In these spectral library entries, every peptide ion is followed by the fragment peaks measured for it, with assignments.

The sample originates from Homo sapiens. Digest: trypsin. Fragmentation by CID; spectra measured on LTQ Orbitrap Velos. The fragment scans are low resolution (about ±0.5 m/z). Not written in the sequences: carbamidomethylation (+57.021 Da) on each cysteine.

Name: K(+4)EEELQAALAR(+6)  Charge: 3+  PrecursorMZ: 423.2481
761.41   13.6 [b6]
661.41   13.5
660.31   28.1
650.31   12.4
645.33   20.7
634.28   13.1 [b5 M+1]
633.33   42.1 [b5]
527.54   15.8
520.23   29.5 [b4]
511.27   22.9
508.37   21.4 [y5 M+1]
507.30   100.0 [y5]
504.53   14.5
502.28   13.5
501.25   22.5
497.30   22.3
452.38   13.3 [b8^2+]
436.26   55.3 [y4]
397.20   12.2
396.36   14.1
394.35   13.6
393.40   45.4
388.27   23.1
387.09   25.3
384.08   14.3
383.10   18.1
381.40   37.7 [b6^2+]
380.55   18.5
379.38   20.1
378.32   14.6
377.19   18.5
370.37   13.1
367.29   13.7
365.35   53.5 [y3]
359.32   17.4
336.35   17.3
330.95   12.2
318.29   18.1 [y6^2+]
309.26   17.6
252.25   25.4 [y2]
P(correct): 99%

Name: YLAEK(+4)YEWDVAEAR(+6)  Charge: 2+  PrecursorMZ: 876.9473
1477.76   6.8 [y12 M+1]
1476.60   7.7 [y12]
1405.60   8.1 [y11]
1277.65   12.6 [y10 M+1]
1276.64   18.5 [y10]
1275.63   7.9
1225.55   7.9
1203.56   5.6
1202.64   5.6 [b9]
1148.46   7.0
1145.53   35.4 [y9 M+1]
1144.52   100.0 [y9]
1143.81   7.7
1139.48   9.6
1122.42   8.6
1090.46   9.0
1089.52   9.2
1088.50   6.6
1027.44   6.2
1026.40   6.5
982.47   16.0 [y8 M+1]
981.43   59.4 [y8]
964.40   5.8
963.62   6.2
950.55   9.9
852.42   18.2 [y7]
847.44   7.1
824.23   14.0
819.59   16.9
772.48   7.3 [b6]
771.32   6.3
754.36   14.3 [b6-H2O]
739.51   6.4
738.67   19.6 [y12^2+]
666.38   16.4 [y6]
638.55   12.4
613.44   5.8
552.34   5.7 [y5 M+1]
551.28   41.2 [y5]
452.28   5.6 [y4]
P(correct): 99%